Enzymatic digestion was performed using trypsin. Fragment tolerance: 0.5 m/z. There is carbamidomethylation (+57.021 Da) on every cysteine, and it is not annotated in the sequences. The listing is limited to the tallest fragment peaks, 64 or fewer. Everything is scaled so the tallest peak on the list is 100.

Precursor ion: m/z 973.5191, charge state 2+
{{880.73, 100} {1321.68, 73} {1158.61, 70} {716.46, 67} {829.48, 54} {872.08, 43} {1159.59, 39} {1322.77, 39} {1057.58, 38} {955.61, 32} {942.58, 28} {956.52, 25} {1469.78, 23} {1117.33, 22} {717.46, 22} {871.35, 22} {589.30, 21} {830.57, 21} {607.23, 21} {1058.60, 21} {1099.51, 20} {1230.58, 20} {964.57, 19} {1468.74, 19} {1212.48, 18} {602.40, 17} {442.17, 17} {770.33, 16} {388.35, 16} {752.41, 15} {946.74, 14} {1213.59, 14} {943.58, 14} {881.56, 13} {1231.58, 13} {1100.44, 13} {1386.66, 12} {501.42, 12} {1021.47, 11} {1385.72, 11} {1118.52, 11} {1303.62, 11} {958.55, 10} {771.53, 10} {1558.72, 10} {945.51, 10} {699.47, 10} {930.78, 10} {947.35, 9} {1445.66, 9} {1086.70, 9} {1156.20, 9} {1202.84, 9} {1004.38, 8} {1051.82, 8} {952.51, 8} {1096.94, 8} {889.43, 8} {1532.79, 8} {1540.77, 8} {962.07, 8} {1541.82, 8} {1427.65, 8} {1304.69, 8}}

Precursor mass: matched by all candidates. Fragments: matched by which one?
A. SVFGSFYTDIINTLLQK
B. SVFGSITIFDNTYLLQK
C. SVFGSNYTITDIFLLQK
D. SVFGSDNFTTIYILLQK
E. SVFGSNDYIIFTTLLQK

The answer is A.

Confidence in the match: almost certain
Peaks accounted for:
y3+	388.35
y4+	501.42
y5+	602.40
y6+	716.46
y7+	829.48
y8+	942.58
y9+	1057.58
y10+	1158.61
y11+	1321.68
y12+	1468.74
y15++	880.73
b8+	889.43
b9+	1004.38
b10+	1117.33
b11+	1230.58
b13+	1445.66
b14+	1558.72
b6-H2O+	607.23
b7-H2O+	770.33
b8-H2O+	871.35
b10-H2O+	1099.51
b11-H2O+	1212.48
b13-H2O+	1427.65
b14-H2O+	1540.77
p-H2O++	964.57
y6+ isotope	717.46
y7+ isotope	830.57
y8+ isotope	943.58
y9+ isotope	1058.60
b10-H2O+ isotope	1100.44
b10+ isotope	1118.52
y10+ isotope	1159.59
b11-H2O+ isotope	1213.59
b11+ isotope	1231.58
y11+ isotope	1322.77